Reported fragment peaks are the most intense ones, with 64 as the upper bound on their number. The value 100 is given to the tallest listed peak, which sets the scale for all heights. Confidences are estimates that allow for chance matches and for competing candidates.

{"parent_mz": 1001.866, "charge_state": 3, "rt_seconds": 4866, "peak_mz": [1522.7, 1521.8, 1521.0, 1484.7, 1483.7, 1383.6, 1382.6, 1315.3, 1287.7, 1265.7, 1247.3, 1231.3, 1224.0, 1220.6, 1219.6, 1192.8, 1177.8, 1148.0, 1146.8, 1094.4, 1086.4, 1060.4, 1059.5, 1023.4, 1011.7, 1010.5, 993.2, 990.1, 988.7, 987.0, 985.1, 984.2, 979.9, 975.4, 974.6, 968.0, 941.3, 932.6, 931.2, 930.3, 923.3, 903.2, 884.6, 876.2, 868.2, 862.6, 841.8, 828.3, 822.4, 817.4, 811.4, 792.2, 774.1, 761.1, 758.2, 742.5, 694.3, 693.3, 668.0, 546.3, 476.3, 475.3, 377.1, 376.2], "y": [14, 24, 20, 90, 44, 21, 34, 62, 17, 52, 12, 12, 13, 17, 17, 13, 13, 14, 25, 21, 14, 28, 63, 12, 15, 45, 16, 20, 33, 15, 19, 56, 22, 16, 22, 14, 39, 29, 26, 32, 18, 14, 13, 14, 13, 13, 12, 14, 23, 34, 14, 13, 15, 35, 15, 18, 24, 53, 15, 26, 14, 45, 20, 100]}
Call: [+229.1629]-SVSNSILEC[+57.0215]YTPAQTISTEFAVK[+229.1629]
How sure: secure
Competing matches: none
PTMs: a TMT 6/10/11-plex tag on the N-terminus, carbamidomethylation on C9 and a TMT 6/10/11-plex tag on K23 | Calculated monoisotopic mass: 3002.5676 Da | Bonds covered: 12 of 22 | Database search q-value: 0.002 | Protein match: Hepatocyte growth factor receptor (MET, P08581) | Measured neutral mass: 3002.576 Da | Residues the ladder does not order: S1-I6, L7-E8, P12-T15, S17-T18
Identified fragments:
376.2 y_1
377.1 y_1 13C
475.3 y_2
476.3 y_2 13C
546.3 y_3
693.3 y_4
694.3 y_4 13C
742.5 b_11^2
761.1 y_12^2
811.4 y_13^2
817.4 b_6
822.4 y_5
941.3 b_15^2
988.7 b_16-18^2
1010.5 y_7
1011.7 y_7 13C
1059.5 b_8
1060.4 b_8 13C
1094.4 y_17^2
1219.6 b_9
1220.6 b_20-18^2
1382.6 b_10
1383.6 b_10 13C
1483.7 b_11

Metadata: The sample under study is from Homo sapiens. The study maps proteins near the angiotensin II type 1 receptor (AT1R) after stimulation with six ligands of different bias (full agonist, partial agonist, G protein-biased and beta-arrestin-biased agonists) at 90 s, 10 min and 60 min, using APEX peroxidase proximity labeling in receptor-overexpressing cells. Biotinylated proteins were enriched and quantified by multiplexed TMT proteomics, with four independent experiments per time point. Experimental condition: material: cells (streptavidin-enriched proximity-labeled proteins); genotype: doxycycline-inducible AT1R-APEX overexpression; extract: biotin-streptavidin enrichment; method: TMT multiplexed labeling, Orbitrap. The proteins had been digested by trypsin. Fragmentation was carried out by CID. Expect fragment mass errors of up to 0.5 m/z.